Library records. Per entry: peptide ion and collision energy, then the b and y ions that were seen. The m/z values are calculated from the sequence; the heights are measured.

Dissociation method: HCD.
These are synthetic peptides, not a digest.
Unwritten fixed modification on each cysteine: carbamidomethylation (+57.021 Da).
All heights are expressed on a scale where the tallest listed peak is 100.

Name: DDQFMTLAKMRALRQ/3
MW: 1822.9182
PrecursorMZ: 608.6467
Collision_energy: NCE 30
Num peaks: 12
147.0764 6 y1
231.0612 25 b2
359.1198 31 b3
387.7238 3 y6^2+
451.7713 5 y7^2+
487.2987 12 y4
506.1881 9 b4
543.8318 16 y9^2+
594.3557 60 y10^2+
659.8759 100 y11^2+
733.4102 100 y12^2+
797.4395 17 y13^2+

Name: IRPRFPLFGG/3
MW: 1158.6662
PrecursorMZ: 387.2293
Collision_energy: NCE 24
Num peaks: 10
133.0608 39 y2
262.1768 1 b4^2+
270.1924 2 b2
280.1292 4 y3
335.7110 5 b5^2+
384.2374 3 b6^2+
440.7794 100 b7^2+
514.3137 96 b8^2+
542.8243 55 b9^2+
880.5516 1 b7

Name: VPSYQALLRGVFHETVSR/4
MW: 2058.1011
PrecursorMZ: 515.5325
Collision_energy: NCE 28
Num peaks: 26
175.1190 2 y1
197.1284 8 b2
262.1510 1 y2
361.2194 2 y3
364.6879 6 y6^2+
438.2221 4 y7^2+
462.2671 18 y4
490.2735 2 b13^3+
495.6159 2 y13^3+
533.2877 1 b14^3+
538.3021 12 y14^3+
543.3087 4 b10^2+
591.3097 15 y5
592.6566 27 y15^3+
592.8430 2 b11^2+
621.6672 83 y16^3+
650.8597 5 y11^2+
654.0181 100 y17^3+
666.3771 2 b12^2+
707.4017 8 y12^2+
728.3686 2 y6
742.9202 22 y13^2+
806.9495 19 y14^2+
875.4370 2 y7
888.4812 11 y15^2+
931.9972 10 y16^2+

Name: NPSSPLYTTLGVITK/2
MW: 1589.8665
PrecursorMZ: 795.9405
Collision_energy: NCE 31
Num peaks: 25
147.1128 9 y1
212.1030 59 b2
248.1605 23 y2
299.1350 11 b3
361.2445 17 y3
386.1670 9 b4
460.3130 6 y4
517.3344 26 y5
596.3038 3 b6
603.3607 19 y11^2+
630.4185 14 y6
646.8766 5 y12^2+
690.3926 1 y13^2+
731.4662 20 y7
738.9191 9 y14^2+
759.3672 2 b7
832.5139 40 y8
995.5771 45 y9
1074.5466 1 b10
1108.6613 15 y10
1131.5681 2 b11
1205.7140 100 y11
1230.6365 2 b12
1292.7460 28 y12
1379.7781 14 y13

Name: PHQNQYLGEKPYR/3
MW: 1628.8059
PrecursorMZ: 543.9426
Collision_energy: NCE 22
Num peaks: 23
175.1190 6 y1
235.1190 44 b2
282.1686 3 y4^2+
363.1775 6 b3
375.2007 9 y6^2+
384.6748 8 b6^2+
431.7427 3 y7^2+
435.2350 15 y3
441.2169 3 b7^2+
513.2744 5 y8^2+
563.3300 5 y4
577.3036 3 y9^2+
598.2964 5 b10^2+
605.2791 7 b5
634.3251 16 y10^2+
698.3544 100 y11^2+
749.3940 22 y6
766.8839 14 y12^2+
768.3423 10 b6
862.4781 5 y7
881.4265 4 b7
1025.5415 3 y8
1067.4905 5 b9

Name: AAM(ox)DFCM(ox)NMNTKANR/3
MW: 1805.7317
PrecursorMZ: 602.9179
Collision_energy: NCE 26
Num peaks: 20
143.0815 15 b2
175.1190 2 y1
289.1619 1 y2
290.1169 12 b3
352.1959 5 y6^2+
360.1990 5 y3
405.1439 8 b4
474.7376 4 y8^2+
488.2939 2 y4
548.2553 15 y9^2+
552.2123 5 b5
589.3416 2 y5
628.2706 52 y10^2+
701.8049 41 y11^2+
703.3846 6 y6
759.3183 100 y12^2+
832.8360 49 y13^2+
834.4250 2 y7
868.3546 2 y14^2+
948.4680 2 y8

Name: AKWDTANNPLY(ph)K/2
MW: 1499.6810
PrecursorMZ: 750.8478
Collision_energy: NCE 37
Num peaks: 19
147.1128 7 y1
200.1394 29 b2
386.2187 16 b3
390.1425 71 y2
451.2118 1 b8^2+
501.2456 5 b4
503.2265 12 y3
600.2793 100 y4
602.2933 4 b5
673.3304 2 b6
714.3222 14 y5
715.3292 7 y11^2+
787.3734 4 b7
828.3652 10 y6
899.4023 15 y7
901.4163 10 b8
1000.4500 15 y8
1115.4769 17 y9
1301.5562 13 y10

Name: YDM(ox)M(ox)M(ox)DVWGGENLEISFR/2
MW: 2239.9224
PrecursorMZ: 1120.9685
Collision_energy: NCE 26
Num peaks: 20
175.1190 15 y1
322.1874 15 y2
409.2194 86 y3
426.1329 9 b3
522.3035 37 y4
573.1683 8 b4
651.3461 34 y5
720.2037 8 b5
764.4301 13 y6
835.2307 17 b6
878.4730 24 y7
934.2991 52 b7
981.9233 16 y16^2+
1007.5156 10 y8
1064.5371 26 y9
1177.3999 9 b9
1307.6378 100 y11
1363.4640 3 b11
1406.7063 13 y12
1521.7333 6 y13

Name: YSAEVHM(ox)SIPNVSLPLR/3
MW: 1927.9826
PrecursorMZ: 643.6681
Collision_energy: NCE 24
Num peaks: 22
251.1026 7 b2
385.2558 12 y3
448.2716 100 y8^2+
451.1823 1 b4
461.1922 7 b8^2+
498.3398 7 y4
517.7342 6 b9^2+
566.2606 1 b10^2+
585.3719 31 y5
623.2820 4 b11^2+
672.8163 6 b12^2+
684.4403 9 y6
690.3768 2 y12^2+
739.9110 1 y13^2+
798.4832 6 y7
804.4323 1 y14^2+
839.9509 6 y15^2+
883.4669 3 y16^2+
895.5359 32 y8
921.3771 5 b8
1034.4612 21 b9
1245.5569 1 b11

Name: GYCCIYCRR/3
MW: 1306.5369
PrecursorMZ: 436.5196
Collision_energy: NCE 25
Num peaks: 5
221.0921 3 b2
327.6606 2 y4^2+
384.2027 2 y5^2+
464.2180 17 y6^2+
544.2333 100 y7^2+